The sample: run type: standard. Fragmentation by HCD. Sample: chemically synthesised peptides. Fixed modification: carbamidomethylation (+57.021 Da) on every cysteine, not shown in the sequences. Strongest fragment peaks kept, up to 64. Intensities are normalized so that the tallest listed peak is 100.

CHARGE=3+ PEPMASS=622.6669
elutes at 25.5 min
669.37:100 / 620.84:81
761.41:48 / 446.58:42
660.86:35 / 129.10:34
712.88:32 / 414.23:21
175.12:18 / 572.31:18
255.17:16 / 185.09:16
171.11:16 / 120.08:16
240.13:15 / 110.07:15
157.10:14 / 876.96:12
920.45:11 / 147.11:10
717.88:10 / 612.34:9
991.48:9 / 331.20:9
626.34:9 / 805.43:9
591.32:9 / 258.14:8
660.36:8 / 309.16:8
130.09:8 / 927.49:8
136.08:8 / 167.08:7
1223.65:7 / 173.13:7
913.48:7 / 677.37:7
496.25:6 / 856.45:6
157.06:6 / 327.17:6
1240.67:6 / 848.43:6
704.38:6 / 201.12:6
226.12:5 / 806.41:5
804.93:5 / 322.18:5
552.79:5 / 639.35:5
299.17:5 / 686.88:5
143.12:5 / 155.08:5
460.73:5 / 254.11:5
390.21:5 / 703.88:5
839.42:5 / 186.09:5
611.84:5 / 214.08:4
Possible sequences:
1. LGSSPSPPGGVSSLPRSQR | 99%
Elemental formula: C78H132N26O27 | Calculated monoisotopic mass: 1864.9755 Da | Error: +1.8 ppm | Share of listed intensity explained: 65% | Bond coverage: 11 of 18 | Order not fixed by the main ion series: G9-L14, P15-R16, S17-Q18
Fragment ions:
- internal GV-CO, 129.10
- a2, 143.12
- internal PG, 155.08
- internal GV, 157.10
- internal SP-H2O, 167.08
- b2, 171.11
- internal SL-CO, 173.13
- y1, 175.12
- internal SP, 185.09
- internal SL, 201.12
- b3-H2O, 240.13
- b3, 258.14
- internal PPGG, 309.16
- y5 2+, 322.18
- b4-H2O, 327.17
- y3, 390.21
- y11 2+, 572.31
- y12-H2O 2+, 611.84
- y12 2+, 620.84
- y13-H2O 2+, 660.36
- y13-NH3 2+, 660.86
- y13 2+, 669.37
- y14-H2O 2+, 703.88
- y14-H2O 2+ iso1, 704.38
- y14 2+, 712.88
- y15 2+, 761.41
- y16 2+, 804.93
- y16 2+ iso1, 805.43
- y17 2+, 848.43
- y18 2+, 876.96
- y8-NH3, 913.48
- y12, 1240.67